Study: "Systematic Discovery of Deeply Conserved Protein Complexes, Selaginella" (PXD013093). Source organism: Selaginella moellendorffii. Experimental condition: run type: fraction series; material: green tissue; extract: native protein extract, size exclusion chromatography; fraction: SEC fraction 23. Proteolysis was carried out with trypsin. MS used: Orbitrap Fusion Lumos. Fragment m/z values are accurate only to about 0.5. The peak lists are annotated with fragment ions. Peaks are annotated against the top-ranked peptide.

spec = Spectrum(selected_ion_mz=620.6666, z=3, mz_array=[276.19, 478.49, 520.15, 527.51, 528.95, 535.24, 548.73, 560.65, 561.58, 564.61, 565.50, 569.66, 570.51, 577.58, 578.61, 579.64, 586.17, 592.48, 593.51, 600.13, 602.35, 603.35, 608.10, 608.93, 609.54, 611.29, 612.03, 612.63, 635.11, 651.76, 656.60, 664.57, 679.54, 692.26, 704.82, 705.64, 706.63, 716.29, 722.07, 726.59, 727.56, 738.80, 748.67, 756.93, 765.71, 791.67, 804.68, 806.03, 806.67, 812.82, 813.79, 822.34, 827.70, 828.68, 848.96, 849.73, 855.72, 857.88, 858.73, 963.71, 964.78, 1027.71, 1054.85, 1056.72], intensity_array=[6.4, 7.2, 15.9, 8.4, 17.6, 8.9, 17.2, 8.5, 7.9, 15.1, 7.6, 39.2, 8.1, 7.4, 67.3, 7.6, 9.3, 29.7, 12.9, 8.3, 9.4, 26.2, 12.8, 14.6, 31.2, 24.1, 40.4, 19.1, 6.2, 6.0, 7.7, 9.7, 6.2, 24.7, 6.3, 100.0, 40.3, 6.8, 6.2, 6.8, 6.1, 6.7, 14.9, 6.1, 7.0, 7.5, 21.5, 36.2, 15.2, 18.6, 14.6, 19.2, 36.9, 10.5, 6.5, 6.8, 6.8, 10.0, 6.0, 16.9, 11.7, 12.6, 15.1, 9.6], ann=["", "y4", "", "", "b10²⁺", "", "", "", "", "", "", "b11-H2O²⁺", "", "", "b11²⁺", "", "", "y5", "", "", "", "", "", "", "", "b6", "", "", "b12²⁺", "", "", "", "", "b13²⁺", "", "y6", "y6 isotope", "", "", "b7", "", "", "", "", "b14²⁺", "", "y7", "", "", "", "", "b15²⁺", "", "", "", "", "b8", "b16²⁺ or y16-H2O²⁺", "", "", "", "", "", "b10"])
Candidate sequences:
  KPNATVDESNVLNFIAK [99%]
Modified residues: none; Molecular formula: C82H134N22O27; Mass error: -0.5 ppm; Cleavages seen: 9 of 16; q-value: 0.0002; Measured neutral mass: 1858.978 Da; Residues the ladder does not order: K1-V6, S9-N10, A16-K17